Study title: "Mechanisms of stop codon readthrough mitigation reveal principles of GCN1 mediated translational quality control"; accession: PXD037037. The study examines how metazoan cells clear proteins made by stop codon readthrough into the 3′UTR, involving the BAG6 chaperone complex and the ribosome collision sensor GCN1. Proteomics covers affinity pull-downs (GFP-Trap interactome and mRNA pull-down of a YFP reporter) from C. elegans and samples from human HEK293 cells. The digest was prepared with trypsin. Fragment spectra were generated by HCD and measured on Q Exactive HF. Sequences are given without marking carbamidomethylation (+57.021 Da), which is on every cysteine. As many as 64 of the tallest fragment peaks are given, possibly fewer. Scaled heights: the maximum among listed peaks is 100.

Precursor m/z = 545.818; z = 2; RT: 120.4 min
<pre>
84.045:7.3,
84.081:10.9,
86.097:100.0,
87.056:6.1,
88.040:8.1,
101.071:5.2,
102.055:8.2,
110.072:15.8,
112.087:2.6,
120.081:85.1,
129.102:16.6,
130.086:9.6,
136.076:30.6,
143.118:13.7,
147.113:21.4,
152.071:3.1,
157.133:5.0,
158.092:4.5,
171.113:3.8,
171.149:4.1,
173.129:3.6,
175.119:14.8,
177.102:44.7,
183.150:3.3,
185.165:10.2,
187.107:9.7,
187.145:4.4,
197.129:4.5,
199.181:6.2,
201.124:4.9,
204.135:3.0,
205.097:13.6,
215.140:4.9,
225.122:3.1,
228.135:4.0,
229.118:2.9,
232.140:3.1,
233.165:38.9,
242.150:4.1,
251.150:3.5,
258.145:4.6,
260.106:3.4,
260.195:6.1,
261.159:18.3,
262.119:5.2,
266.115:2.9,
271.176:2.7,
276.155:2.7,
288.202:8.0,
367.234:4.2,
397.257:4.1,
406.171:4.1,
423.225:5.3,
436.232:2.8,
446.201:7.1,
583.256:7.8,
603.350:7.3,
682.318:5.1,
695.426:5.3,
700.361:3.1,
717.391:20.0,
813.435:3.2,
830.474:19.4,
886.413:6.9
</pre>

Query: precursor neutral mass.
Result 1089.621 Da; calc: (m/z − 1.00728) × 2.

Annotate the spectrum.
175.12 → y1+
288.20 → y2+
603.35 → y5+
717.39 → y6+
830.47 → y7+
261.16 → b2+
158.09 → y1-NH3+
271.18 → y2-NH3+
700.36 → y6-NH3+
233.17 → a2+
187.11 → int(SV)
201.12 → int(VE-CO)
228.14 → int(IN)
229.12 → int(VE)
84.05 → imm. E-H2O
86.10 → imm. L/I
87.06 → imm. N
102.06 → imm. E
112.09 → imm. R-NH3
120.08 → imm. F

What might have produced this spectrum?
FLINSVELR (99%)